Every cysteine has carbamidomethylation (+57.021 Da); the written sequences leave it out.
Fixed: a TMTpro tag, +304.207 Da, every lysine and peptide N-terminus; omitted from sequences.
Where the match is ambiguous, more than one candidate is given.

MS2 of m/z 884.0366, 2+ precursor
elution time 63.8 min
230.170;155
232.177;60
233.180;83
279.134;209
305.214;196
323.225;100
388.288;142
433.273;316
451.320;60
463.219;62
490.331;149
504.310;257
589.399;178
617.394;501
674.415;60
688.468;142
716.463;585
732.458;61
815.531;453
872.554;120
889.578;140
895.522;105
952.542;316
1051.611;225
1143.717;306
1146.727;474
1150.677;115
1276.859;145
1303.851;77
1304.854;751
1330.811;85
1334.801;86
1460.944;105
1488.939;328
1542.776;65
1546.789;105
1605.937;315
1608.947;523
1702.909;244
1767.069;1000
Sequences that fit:
  QALVVGKPSPY (prob. 99%)
Mass error: -0.1 ppm; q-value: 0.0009; Organism: Rattus norvegicus; Observed mass: 1766.059 Da; Cleavage: one end was not made by the enzyme; Residues whose order the peaks leave open: P8-S9, P10-Y11
Labelled peaks:
| m/z | ion |
|---|---|
| 279.13 | y2 |
| 305.21 | whole tag |
| 433.27 | b1 |
| 463.22 | y4 |
| 490.33 | internal GK |
| 504.31 | b2 |
| 589.40 | a3 |
| 617.39 | b3 |
| 674.42 | internal GKPS |
| 688.47 | a4 |
| 716.46 | b4 |
| 815.53 | b5 |
| 872.55 | b6 |
| 895.52 | y5 |
| 952.54 | y6 |
| 1051.61 | y7 |
| 1150.68 | y8 |
| 1276.86 | a7 |
| 1304.85 | b7 |
| 1334.80 | y10 |
| 1460.94 | a9 |
| 1488.94 | b9 |
| 1767.07 | precursor |

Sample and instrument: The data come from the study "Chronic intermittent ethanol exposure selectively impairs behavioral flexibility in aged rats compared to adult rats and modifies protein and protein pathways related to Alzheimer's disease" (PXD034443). organism=Rattus norvegicus. The proteins underwent trypsin digestion. Acquired on Q Exactive HF.